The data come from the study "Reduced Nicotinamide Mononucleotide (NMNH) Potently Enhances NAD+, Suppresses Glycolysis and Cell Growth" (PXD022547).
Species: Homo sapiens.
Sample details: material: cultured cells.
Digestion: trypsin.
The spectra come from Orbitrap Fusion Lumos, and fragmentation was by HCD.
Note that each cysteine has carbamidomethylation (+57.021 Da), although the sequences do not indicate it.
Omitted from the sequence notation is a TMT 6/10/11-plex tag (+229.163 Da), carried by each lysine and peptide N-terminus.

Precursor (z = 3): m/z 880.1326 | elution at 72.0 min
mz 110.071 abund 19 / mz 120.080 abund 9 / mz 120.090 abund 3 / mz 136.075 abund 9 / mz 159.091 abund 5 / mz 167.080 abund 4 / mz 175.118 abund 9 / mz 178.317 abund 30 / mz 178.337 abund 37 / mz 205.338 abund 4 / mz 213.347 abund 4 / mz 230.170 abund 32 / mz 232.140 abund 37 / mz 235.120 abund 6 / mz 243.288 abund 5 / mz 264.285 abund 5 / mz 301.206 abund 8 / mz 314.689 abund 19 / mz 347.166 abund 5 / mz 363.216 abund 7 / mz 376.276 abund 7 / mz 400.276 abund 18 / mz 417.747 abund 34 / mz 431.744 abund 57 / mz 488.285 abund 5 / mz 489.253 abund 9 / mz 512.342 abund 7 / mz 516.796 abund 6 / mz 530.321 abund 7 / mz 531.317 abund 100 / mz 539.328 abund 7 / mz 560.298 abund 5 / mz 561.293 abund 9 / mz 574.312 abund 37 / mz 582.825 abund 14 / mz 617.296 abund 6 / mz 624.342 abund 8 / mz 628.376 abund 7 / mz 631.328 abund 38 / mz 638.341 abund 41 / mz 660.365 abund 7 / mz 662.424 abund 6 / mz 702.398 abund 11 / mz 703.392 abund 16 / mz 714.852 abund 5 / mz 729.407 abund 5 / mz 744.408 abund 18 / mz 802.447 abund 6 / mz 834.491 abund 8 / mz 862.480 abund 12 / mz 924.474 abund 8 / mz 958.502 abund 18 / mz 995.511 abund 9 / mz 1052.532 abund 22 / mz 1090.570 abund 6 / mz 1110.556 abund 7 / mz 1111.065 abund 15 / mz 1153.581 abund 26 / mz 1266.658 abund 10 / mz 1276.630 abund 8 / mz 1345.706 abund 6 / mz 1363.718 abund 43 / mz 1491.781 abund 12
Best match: AVMPPHIGDQPLTGAYTVTLDGR - 99%
Modifications: only the fixed ones
Chemical formula: C114[13C]4H189N30[15N]O35S
Theoretical neutral mass: 2637.3788 Da
Mass error: -1.1 ppm
Matched intensity: 61%
Backbone bonds with an ion: 19 of 22
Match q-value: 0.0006
Protein: Flavin reductase (NADPH) (BLVRB, P30043)
Species: Homo sapiens
Measured neutral mass: 2637.376 Da
Cleavage: one end was not made by the enzyme
Stretches of unproven order: P5-H6, Y16-T17, T19-L20
Interpreted peaks: 175.118 y1, 232.140 y2, 347.166 y3, 561.293 y5, 660.365 y6, 924.474 y8, 995.511 y9, 1052.532 y10, 1153.581 y11, 1266.658 y12, 1363.718 y13, 1491.781 y14, 301.206 b1, 400.276 b2, 531.317 b3, 628.376 b4, 862.480 b6, 431.744 b6^2, 488.285 b7^2, 516.796 b8^2, 574.312 b9^2, 638.341 b10^2, 489.253 y9-18^2, 1345.706 y13-18, 1111.065 y21-18^2, 235.120 internal PH, 110.071 immonium H, 136.075 immonium Y, 230.170 cleaved tag